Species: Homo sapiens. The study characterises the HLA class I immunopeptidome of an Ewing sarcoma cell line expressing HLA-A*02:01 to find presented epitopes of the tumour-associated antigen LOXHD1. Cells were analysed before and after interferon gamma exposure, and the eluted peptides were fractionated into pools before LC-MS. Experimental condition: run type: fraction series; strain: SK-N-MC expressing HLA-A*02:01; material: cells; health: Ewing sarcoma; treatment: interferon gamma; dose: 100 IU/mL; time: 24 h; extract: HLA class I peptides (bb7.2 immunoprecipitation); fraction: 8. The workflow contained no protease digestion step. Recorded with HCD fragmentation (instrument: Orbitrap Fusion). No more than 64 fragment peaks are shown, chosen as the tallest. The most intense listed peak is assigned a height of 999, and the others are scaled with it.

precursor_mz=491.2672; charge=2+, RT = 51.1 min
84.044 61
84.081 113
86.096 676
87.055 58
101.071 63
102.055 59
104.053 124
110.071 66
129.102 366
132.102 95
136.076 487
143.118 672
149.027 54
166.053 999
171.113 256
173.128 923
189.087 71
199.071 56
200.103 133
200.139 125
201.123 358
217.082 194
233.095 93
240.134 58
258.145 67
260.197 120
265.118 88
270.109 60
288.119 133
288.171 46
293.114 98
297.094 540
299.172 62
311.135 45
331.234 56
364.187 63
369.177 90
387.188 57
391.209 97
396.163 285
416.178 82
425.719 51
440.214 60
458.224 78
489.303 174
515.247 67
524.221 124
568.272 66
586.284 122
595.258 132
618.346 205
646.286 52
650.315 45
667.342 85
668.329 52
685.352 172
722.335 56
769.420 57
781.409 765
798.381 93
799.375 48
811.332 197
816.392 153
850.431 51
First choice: SLYESAAKL - 99%
Precursor error: +2.0 ppm; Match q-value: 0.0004; From protein: Centrosomal protein of 152 kDa (CEP152, O94986); Residues: 482-490; Species: Homo sapiens; Precursor neutral mass: 980.520 Da; Residues whose order the peaks leave open: S1-L2, S5-A6
Peak annotations:
- 84.044: Imm-E-H2O
- 84.081: Imm-K-NH3
- 86.096: Imm-L/I
- 102.055: Imm-E
- 132.102: y(1)
- 136.076: Imm-Y
- 173.128: a(2)
- 201.123: b(2)
- 260.197: y(2)
- 270.109: internal ESA-H2O
- 288.119: internal ESA
- 331.234: y(3)
- 364.187: b(3)
- 391.209: y(7)++
- 425.719: b(8)++
- 489.303: y(5)
- 618.346: y(6)
- 722.335: b(7)
- 781.409: y(7)
- 850.431: b(8)
Probably mixed in: GLSEAQVMM[+15.9949], charge 2, m/z 491.22; its peaks: y(1) 166.053, b(2) 171.113, b(3) 258.145, y(2) 297.094, b(4) 387.188, y(3) 396.163, b(5) 458.224, y(4) 524.221, b(6) 586.284, y(5) 595.258, b(7) 685.352, y(7) 811.332, b(8) 816.392